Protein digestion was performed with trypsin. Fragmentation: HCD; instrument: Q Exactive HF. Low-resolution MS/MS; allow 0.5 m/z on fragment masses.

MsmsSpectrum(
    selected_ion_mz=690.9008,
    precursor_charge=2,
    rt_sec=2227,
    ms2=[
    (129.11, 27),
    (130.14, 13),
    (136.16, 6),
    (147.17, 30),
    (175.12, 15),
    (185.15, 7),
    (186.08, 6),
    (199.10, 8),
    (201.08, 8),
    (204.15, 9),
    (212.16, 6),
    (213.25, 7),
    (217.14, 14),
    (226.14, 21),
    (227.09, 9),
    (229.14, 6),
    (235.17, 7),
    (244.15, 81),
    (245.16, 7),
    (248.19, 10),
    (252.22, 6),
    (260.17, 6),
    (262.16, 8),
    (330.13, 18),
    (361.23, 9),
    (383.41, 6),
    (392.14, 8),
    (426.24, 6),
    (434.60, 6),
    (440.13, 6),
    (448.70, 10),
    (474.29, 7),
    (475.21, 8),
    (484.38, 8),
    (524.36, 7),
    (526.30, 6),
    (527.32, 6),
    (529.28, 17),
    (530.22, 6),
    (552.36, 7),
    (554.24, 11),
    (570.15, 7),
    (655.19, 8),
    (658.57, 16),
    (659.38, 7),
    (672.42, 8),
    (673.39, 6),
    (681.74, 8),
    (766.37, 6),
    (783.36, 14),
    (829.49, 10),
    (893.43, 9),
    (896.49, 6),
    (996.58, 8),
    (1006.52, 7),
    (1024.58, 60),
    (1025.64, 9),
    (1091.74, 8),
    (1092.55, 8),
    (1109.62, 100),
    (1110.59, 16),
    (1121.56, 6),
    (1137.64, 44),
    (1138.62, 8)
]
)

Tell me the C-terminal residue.
Lysine, written K.

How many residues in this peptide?
Its length is 12 residues.

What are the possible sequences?
QRLEQQLAGIPK
Confidence in the match: highly likely, 95%

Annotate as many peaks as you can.
mz,ion
129.11,y1-H2O
147.17,y1
226.14,y2-H2O
244.15,y2
484.38,b8²⁺
527.32,b4
681.74,parent-H2O²⁺
766.37,b6-NH3
783.36,b6
896.49,b7
996.58,a9
1006.52,b9-H2O
1024.58,b9
1025.64,b9 M+1
1109.62,a10
1137.64,b10
1138.62,b10 M+1

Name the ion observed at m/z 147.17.
Assignment for m/z 147.17: y1, i.e. the last residue (K), charge 1+.

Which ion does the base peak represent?
For m/z 1109.62, the assignment is a10: the first 10 residues (QRLEQQLAGI), charge 1+, minus CO.

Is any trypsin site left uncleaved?
Yes; the enzyme missed 1, after R2.